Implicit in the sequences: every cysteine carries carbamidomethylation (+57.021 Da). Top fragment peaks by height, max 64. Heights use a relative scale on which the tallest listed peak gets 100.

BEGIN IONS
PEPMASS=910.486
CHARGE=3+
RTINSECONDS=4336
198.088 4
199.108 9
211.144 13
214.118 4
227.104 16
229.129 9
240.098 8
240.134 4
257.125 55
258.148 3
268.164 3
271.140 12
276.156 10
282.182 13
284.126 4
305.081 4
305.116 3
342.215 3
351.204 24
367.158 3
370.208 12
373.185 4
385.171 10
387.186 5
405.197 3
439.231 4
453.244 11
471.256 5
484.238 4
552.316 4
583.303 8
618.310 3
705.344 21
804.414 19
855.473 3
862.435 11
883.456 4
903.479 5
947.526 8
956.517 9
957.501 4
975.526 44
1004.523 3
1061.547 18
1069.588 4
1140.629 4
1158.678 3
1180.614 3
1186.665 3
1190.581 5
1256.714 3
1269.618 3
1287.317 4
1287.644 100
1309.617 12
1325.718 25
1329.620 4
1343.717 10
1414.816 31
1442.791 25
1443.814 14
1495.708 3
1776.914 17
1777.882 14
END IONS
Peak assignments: -
Peptide call: none found
Measured neutral mass: 2728.436 Da

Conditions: Material from Sordaria macrospora was analysed. Experimental condition: genotype: wild type; medium: SWG medium. Enzyme: trypsin. Run on Q Exactive HF, fragmented with HCD.